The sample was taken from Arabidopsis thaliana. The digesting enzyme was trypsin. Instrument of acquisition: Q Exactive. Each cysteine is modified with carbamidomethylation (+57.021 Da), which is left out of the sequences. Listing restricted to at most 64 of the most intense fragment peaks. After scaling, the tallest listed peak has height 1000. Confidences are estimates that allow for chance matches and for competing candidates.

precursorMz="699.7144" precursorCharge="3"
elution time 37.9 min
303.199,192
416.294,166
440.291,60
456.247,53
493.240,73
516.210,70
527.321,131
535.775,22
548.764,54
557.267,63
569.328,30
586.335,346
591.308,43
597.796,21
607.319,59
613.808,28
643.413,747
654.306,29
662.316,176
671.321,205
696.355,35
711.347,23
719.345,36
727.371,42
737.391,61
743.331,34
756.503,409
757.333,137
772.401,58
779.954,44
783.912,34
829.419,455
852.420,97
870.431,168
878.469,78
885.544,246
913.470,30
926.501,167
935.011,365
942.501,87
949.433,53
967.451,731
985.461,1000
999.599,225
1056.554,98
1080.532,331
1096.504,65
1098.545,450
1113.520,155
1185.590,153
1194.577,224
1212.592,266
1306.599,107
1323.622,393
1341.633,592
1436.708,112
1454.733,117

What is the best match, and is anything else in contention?
EVLQREDDLNEIVQLVGK
Estimated probability: 99%

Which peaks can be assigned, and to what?
303.199 -> y3 | 416.294 -> y4 | 643.413 -> y6 | 756.503 -> y7 | 885.544 -> y8 | 999.599 -> y9 | 878.469 -> y15^2 | 935.011 -> y16^2 | 870.431 -> b7 | 985.461 -> b8 | 493.240 -> b8^2 | 1098.545 -> b9 | 1212.592 -> b10 | 1341.633 -> b11 | 671.321 -> b11^2 | 1454.733 -> b12 | 527.321 -> y5-NH3 | 926.501 -> y16-NH3^2 | 737.391 -> b6-H2O | 852.420 -> b7-H2O | 967.451 -> b8-H2O | 1080.532 -> b9-H2O | 1194.577 -> b10-H2O | 597.796 -> b10-H2O^2 | 1323.622 -> b11-H2O | 662.316 -> b11-H2O^2 | 1436.708 -> b12-H2O | 719.345 -> b12-NH3^2 | 440.291 -> int(VQLV) | 456.247 -> int(NEIV) | 516.210 -> int(REDD)

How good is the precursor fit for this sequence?
Calc. m/z 699.7111, error +4.8 ppm.